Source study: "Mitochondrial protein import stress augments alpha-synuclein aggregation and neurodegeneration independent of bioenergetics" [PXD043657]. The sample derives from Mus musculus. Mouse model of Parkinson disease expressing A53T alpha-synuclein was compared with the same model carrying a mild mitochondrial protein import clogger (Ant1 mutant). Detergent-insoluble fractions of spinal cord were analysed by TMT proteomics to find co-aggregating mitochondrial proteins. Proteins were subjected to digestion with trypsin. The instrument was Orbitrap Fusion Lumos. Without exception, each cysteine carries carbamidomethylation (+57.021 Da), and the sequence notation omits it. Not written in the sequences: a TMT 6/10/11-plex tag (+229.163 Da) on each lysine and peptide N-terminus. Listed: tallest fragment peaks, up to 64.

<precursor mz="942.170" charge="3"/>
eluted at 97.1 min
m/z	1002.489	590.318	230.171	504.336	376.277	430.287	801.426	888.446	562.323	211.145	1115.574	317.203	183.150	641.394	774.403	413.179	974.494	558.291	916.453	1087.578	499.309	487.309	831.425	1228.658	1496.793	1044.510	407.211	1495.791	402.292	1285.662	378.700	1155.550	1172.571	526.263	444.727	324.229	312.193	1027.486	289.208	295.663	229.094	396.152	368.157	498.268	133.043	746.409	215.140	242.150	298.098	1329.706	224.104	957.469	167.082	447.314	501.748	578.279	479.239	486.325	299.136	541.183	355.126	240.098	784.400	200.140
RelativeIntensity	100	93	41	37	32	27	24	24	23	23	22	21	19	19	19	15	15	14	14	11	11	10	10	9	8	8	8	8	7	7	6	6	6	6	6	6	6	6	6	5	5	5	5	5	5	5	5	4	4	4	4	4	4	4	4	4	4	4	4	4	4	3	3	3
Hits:
1. SLCPSGGNILTPLLQQDCHQK, probability 0.99
Modified residues: only the fixed ones; Elemental formula: C115[13C]8H204N32[15N]2O37S2; Calculated monoisotopic mass: 2823.4777 Da; Intensity explained: 88%; Bond coverage: 18 of 20; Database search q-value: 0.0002; Organism: Mus musculus; Measured neutral mass: 2823.488 Da
Ion assignments: 1002.489 -> b8, 590.318 -> b3, 230.171 -> tag ion, 504.336 -> y2, 376.277 -> y1, 430.287 -> b2, 801.426 -> y4, 888.446 -> b7, 562.323 -> a3, 211.145 -> internal PL, 1115.574 -> b9, 317.203 -> b1, 183.150 -> internal PL-CO, 641.394 -> y3, 774.403 -> b5, 413.179 -> internal PSGGN, 974.494 -> a8, 916.453 -> y5, 1087.578 -> a9, 487.309 -> y2-NH3, 831.425 -> b6, 1228.658 -> b10, 1496.793 -> y10 isotope, 1044.510 -> y6, 1495.791 -> y10, 402.292 -> a2, 1285.662 -> y8, 1155.550 -> y7-NH3, 1172.571 -> y7, 526.263 -> internal PSGGNI, 324.229 -> internal PLL, 312.193 -> internal LTP, 1027.486 -> y6-NH3, 289.208 -> a1, 229.094 -> internal GGN, 133.043 -> Imm-C(cam), 746.409 -> a5, 215.140 -> internal LT, 242.150 -> internal LQ, 298.098 -> internal CH, 1329.706 -> b11, 578.279 -> y7-NH3++, 486.325 -> y2-H2O, 299.136 -> internal PSGG, 541.183 -> internal QDCH, 784.400 -> y4-NH3